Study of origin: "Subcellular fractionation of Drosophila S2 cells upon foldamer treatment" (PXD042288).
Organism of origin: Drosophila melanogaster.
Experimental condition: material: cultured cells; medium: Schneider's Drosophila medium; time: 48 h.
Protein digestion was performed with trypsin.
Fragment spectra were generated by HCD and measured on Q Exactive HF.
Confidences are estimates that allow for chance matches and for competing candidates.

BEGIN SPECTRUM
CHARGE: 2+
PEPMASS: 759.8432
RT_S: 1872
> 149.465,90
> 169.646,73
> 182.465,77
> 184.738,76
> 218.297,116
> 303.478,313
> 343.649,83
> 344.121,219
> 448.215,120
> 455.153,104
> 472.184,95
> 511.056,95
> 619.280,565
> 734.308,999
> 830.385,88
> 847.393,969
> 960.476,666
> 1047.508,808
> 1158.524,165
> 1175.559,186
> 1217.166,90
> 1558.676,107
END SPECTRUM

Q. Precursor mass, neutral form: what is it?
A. 1517.672 Da, which is the difference m/z − 1.00728 multiplied by 2.

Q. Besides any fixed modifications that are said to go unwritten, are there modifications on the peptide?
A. Modifications to report: none.

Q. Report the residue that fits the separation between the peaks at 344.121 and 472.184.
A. The gap equals 128.063 and corresponds to glutamine (Q), which has a residue mass of 128.059.

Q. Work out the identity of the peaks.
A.
m/z 448.215: y4
m/z 619.280: y6 +GN
m/z 734.308: y7 +D
m/z 847.393: y8 +I
m/z 960.476: y9 +L
m/z 1047.508: y10 +S
m/z 1175.559: y11 +Q
m/z 344.121: b4
m/z 472.184: b5 +Q
m/z 455.153: b5-NH3

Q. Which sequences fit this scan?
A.
1. GGNDQSLIDGNSGER: 99%

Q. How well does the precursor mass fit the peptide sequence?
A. The calculated m/z is 759.8426, so the error is +0.8 ppm.